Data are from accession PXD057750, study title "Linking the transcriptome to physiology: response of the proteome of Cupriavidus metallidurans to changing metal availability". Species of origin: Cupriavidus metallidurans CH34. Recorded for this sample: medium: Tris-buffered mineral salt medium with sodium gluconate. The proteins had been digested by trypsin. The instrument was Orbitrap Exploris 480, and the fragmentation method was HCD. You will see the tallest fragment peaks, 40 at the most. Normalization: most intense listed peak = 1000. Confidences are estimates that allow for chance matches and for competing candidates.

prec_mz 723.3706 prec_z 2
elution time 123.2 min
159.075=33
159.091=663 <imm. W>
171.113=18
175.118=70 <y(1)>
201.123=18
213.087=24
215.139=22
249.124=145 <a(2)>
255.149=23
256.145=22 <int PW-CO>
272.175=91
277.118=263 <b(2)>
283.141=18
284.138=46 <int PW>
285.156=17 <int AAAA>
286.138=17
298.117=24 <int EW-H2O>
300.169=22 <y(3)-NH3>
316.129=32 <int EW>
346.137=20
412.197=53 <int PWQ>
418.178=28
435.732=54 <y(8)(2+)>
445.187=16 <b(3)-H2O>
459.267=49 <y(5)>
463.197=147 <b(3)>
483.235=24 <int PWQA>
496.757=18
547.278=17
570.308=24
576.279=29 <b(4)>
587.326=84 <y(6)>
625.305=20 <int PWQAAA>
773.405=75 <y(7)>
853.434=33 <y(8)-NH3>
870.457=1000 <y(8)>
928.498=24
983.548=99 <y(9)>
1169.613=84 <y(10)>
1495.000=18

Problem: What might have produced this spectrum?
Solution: FEWLPWQAAAAR (confidence 99%)

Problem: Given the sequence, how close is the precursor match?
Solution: Referenced to the computed m/z of 723.3699, the error is +1.0 ppm.

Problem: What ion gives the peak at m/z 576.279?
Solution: m/z 576.279 = b(4); the first 4 residues (FEWL), charge 1+.

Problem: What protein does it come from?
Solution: dATP pyrophosphohydrolase protein (ntpA, Q1LRG0), residues 128 to 139.

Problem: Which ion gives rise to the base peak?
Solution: The signal at m/z 870.457 is annotated y(8): the last 8 residues (PWQAAAAR), charge 1+.